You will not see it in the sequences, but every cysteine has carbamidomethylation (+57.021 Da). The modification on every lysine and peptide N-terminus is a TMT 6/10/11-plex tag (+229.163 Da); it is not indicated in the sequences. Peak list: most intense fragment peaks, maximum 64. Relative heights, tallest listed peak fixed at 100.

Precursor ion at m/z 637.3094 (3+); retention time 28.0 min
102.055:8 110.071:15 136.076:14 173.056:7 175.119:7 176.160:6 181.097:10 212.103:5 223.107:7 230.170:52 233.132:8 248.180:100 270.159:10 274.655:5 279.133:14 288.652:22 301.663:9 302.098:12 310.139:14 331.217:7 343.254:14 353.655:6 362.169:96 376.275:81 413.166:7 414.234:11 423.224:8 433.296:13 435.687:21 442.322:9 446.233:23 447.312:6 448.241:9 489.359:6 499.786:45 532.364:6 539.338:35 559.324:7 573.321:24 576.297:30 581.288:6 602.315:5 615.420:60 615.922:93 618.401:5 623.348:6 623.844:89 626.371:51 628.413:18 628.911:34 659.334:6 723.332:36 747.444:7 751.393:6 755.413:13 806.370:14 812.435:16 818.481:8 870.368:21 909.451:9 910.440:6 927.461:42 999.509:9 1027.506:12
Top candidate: AM[+15.9949]PGM[+15.9949]PPQVICYER (0.90)
PTMs: oxidation on M2 and oxidation on M5
Intensity explained: 10%
Stretches of unproven order: A1-M2, P3-G4, P6-E13
Peak assignments: 102.055 (immonium E), 136.076 (immonium Y), 175.119 (y1), 230.170 (cleaved tag), 448.241 (b2), 581.288 (y9^2+), 602.315 (b4), 723.332 (y12-NH3^2+)

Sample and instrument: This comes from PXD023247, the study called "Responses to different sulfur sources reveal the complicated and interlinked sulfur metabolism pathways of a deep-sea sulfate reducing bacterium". The sample under study is from Oceanidesulfovibrio marinus. Sample conditions: run type: fraction series; strain: CS1; material: cells. Digest: trypsin. Data were collected with HCD fragmentation on Q Exactive Plus.